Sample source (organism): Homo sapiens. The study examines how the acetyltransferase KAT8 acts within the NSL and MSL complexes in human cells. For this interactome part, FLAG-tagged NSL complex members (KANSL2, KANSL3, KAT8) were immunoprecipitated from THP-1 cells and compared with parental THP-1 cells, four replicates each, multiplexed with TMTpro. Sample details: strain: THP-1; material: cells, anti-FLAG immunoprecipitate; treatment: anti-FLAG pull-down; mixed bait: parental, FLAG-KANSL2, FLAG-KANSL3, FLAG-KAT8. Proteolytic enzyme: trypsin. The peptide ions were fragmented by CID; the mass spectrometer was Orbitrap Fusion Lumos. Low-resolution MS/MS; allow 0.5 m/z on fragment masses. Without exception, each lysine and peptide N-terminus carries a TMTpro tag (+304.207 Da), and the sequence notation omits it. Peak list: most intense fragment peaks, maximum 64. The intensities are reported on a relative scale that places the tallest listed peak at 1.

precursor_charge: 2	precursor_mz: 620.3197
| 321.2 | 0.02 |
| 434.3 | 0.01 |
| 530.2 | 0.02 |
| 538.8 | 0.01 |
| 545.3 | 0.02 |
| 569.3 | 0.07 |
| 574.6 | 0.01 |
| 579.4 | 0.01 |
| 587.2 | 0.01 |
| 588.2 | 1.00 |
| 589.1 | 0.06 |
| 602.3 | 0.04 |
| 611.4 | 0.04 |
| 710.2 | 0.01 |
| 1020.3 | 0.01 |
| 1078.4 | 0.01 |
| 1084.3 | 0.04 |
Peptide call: EM(ox)EQNLR
Estimated confidence: 45%
Close rivals: none of these - 55%
Explained peaks: {"precursor-18^2+": 611.4}